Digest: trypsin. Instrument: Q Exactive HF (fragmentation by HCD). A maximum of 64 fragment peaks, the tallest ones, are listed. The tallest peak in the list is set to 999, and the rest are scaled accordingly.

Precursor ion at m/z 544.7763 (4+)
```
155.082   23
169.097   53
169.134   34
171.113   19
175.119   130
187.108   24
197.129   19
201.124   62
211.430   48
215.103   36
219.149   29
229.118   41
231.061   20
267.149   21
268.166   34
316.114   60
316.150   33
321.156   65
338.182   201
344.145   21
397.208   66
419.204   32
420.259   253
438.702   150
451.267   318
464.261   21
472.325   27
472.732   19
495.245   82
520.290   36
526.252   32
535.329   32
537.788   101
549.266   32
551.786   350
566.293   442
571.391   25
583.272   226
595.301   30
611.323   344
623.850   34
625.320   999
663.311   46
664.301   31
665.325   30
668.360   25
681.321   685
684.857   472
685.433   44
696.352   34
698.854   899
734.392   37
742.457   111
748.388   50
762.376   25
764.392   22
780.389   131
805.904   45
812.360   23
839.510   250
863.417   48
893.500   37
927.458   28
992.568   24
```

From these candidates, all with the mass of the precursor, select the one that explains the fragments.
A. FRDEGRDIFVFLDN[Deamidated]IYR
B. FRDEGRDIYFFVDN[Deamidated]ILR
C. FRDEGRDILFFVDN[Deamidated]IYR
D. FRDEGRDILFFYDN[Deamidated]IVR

Candidate C, FRDEGRDILFFVDN[Deamidated]IYR. The b and y ion matches total 11 for A, 4 for B, 16 for C and 9 for D.

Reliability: 0.99
Peak labels:
y_1 175.119
y_2 338.182
y_3 451.267
y_4 566.293
y_5 681.321
y_6 780.389
y_7 927.458
b_3 419.204
b_7 2+ 438.702
b_8 2+ 495.245
b_9 2+ 551.786
b_10 2+ 625.320
b_11 2+ 698.854
b_12 2+ 748.388
b_13 2+ 805.904
b_14 2+ 863.417
y_2-NH3 321.156
y_4-NH3 549.266
y_5-H2O 663.311
y_5-NH3 664.301
y_6-H2O 762.376
VD-CO internal 187.108
DI-CO internal 201.124
VD internal 215.103
DI internal 229.118
DN[Deamidated] internal 231.061
DN[Deamidated]I internal 344.145